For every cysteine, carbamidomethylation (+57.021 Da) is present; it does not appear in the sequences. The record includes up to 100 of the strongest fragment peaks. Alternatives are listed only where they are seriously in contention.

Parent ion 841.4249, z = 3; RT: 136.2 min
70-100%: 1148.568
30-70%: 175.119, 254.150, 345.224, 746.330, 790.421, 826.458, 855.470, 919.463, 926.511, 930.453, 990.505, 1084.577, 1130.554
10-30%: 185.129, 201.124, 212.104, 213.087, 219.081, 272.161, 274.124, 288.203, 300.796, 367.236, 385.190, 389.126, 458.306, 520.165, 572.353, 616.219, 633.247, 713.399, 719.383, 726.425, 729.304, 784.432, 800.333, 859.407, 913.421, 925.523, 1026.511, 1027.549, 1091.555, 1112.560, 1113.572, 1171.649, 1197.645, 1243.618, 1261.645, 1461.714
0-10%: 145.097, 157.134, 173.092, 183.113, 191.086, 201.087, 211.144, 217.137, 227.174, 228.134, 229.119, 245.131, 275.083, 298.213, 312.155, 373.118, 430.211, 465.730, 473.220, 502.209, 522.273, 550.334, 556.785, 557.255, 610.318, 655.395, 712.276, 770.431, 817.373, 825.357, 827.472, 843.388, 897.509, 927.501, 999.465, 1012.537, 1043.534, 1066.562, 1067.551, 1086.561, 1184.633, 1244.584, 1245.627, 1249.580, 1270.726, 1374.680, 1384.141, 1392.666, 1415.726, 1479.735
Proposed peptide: ICNNMLLAISMIGTAEAM(+15.99)NLGIR (confidence 0.99)
Molecular formula: C105H184N30O33S4; Calculated mass: 2521.2525 Da; Share of listed intensity explained: 69%; Bond coverage: 20 of 22; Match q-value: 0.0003; Protein match: 3-hydroxyisobutyrate dehydrogenase, mitochondrial (Hibadh, P29266); Organism: Rattus norvegicus; Order taken from the database: I1-C2
Fragment annotation:
TA-CO internal	145.10
LA-CO internal	157.13
TA internal	173.09
y1	175.12
IS-H2O internal	183.11
LA internal	185.13
SM-CO internal	191.09
AE internal	201.09
IS internal	201.12
ML-CO internal	217.14
SM internal	219.08
LL internal	227.17
NL internal	228.13
ML internal	245.13
AIS-H2O internal	254.15
AIS internal	272.16
b2	274.12
CN internal	275.08
y2	288.20
LLA internal	298.21
y3	345.22
y4	458.31
NNML internal	473.22
b4	502.21
CNNM internal	520.17
y5	572.35
b5-NH3	616.22
b5	633.25
y6	719.38
y7-CH4SO	726.43
b6-NH3	729.30
b6	746.33
y7	790.42
y8-CH4SO	855.47
b7	859.41
b8-NH3	913.42
y8	919.46
b8	930.45
y9	990.51
b9-NH3	1026.51
y10-CH4SO	1027.55
b9	1043.53
y11-CH4SO	1084.58
y10	1091.56
b10-H2O	1112.56
b10	1130.55
y11	1148.57
b11-H2O	1243.62
b11-NH3	1244.58
y12	1261.65
b12	1374.68
y14-CH4SO	1415.73
y14-H2O	1461.71
y14	1479.74

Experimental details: The sample material stems from Rattus norvegicus. Experimental condition: strain: Sprague-Dawley; material: liver; treatment: disulfiram; dose: 100 mg/kg body weight; medium: standard diet; time: 12 weeks. Protein digestion was performed with trypsin. The spectra come from Q Exactive, and fragmentation was by HCD.